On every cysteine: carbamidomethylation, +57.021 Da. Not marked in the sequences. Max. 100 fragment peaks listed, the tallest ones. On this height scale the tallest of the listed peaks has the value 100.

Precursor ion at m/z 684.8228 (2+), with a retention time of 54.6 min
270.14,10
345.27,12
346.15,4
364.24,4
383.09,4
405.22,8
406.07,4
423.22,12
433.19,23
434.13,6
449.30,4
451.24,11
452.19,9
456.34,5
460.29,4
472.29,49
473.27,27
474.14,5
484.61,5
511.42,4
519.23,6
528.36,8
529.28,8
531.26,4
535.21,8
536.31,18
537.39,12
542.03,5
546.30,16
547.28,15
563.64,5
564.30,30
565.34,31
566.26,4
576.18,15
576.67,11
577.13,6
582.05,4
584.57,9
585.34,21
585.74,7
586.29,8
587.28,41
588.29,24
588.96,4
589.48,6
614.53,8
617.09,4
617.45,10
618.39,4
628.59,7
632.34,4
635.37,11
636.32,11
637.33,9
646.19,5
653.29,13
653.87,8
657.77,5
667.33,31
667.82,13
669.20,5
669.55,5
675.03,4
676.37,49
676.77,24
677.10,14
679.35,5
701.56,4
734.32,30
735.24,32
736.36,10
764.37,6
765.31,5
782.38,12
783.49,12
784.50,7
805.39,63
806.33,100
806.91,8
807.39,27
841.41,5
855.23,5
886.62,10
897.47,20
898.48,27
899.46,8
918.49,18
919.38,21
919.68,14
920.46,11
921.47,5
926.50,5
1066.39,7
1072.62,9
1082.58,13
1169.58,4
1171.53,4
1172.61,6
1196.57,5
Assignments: 472.29 -> y4, 587.28 -> y5 +D, 734.32 -> y6 +M[Oxidation], 805.39 -> y7 +A, 918.49 -> y8 +I, 451.24 -> b4, 564.30 -> b5 +I, 635.37 -> b6 +A, 782.38 -> b7 +M[Oxidation], 897.47 -> b8 +D, 270.14 -> b3-H2O, 433.19 -> b4-H2O, 546.30 -> b5-H2O, 617.45 -> b6-H2O, 764.37 -> b7-H2O, 423.22 -> a4, 536.31 -> a5, 434.13 -> b4-H2O M+1, 618.39 -> b6-H2O M+1
Assignment: LSSYIAM[Oxidation]DPAER
Reliability: secure
Modified residues: oxidation on M7; Monoisotopic mass: 1367.6391 Da; Mass error: -5.9 ppm; Matched intensity: 30%; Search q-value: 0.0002; Precursor neutral mass: 1367.631 Da; Order not shown by the fragments: L1-Y4, P9-R12

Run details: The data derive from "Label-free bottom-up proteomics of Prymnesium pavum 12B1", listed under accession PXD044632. The sample material stems from Prymnesium parvum. Sample details: strain: 12B1; material: lyophilized cell pellet; extract: tryptic peptides (urea/SDS lysate). Proteolysis: trypsin. Instrument: Orbitrap Fusion, CID. Fragment m/z values are accurate only to about 0.5.